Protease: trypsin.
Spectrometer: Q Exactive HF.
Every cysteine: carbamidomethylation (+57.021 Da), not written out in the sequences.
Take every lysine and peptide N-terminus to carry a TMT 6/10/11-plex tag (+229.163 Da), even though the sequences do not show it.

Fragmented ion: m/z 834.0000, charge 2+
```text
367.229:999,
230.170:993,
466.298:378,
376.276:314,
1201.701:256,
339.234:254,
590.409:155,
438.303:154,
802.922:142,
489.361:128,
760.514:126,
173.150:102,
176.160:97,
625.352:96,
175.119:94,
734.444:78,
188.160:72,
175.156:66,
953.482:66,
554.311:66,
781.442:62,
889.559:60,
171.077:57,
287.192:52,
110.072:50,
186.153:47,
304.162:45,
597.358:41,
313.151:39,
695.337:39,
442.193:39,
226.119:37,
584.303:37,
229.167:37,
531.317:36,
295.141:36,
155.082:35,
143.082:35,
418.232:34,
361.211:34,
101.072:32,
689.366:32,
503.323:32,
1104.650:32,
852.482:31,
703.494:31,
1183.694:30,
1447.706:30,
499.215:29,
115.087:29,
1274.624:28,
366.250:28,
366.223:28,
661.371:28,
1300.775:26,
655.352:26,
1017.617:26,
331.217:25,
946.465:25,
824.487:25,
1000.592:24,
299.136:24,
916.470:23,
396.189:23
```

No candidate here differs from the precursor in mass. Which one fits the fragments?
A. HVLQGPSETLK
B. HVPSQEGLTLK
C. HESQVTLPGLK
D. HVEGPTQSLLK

Answer: B (HVPSQEGLTLK). b and y ions that find a matching peak: 7 for A, 12 for B, 4 for C and 6 for D.

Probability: 99%
Explained peaks: 376.276 y1; 489.361 y2; 590.409 y3; 703.494 y4; 760.514 y5; 889.559 y6; 1017.617 y7; 1104.650 y8; 1201.701 y9; 1300.775 y10; 367.229 b1; 466.298 b2; 1000.592 y7-NH3; 1183.694 y9-H2O; 339.234 a1; 438.303 a2; 295.141 int PSQ-H2O; 313.151 int PSQ; 442.193 int PSQE; 499.215 int PSQEG; 101.072 imm. Q; 110.072 imm. H; 230.170 whole tag